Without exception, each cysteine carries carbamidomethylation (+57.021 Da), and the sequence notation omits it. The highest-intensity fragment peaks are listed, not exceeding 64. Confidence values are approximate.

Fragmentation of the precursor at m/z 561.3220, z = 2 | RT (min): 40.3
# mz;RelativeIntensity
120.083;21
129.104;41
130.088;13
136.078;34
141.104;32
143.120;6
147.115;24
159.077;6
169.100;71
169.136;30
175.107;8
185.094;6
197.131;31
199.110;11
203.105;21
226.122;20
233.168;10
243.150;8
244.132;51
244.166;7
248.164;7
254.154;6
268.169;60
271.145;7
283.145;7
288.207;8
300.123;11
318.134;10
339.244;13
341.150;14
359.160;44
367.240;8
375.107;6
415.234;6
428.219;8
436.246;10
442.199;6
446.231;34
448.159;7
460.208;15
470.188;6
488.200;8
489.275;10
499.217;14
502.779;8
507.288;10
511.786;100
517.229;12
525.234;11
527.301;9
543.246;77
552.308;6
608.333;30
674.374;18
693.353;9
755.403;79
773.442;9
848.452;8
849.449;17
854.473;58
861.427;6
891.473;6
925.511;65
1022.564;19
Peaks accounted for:
y1	147.115
y2	248.164
y4	436.246
y5	507.288
y6	608.333
y7	755.403
y8	854.473
y9	925.511
y10	1022.564
y10++	511.786
b2	197.131
b3	268.169
b4	367.240
y1-H2O	129.104
y1-NH3	130.088
y5-H2O	489.275
y10-H2O++	502.779
a2	169.136
a4	339.244
int PA-CO	141.104
int AS	159.077
int PA	169.100
int TT-H2O	185.094
int TT	203.105
imm. F	120.083
Possible peptides:
1. VPAVFTASTTK (0.99)
Calculated mass: 1120.6128 Da; Precursor error: +14.8 ppm; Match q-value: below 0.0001; From protein: D-alanine aminotransferase (dat, A0A7Z8CYZ4); Taxon: Carnobacterium divergens; Observed mass: 1120.629 Da; Stretches of unproven order: S8-T9

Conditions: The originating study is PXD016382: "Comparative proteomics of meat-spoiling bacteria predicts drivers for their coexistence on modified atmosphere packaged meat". Recorded for this sample: material: bacterial cells; medium: meat simulation medium; time: exponential growth phase. Proteolytic enzyme: trypsin. Mass spectrometer: Q Exactive HF-X. Fragmentation method: HCD.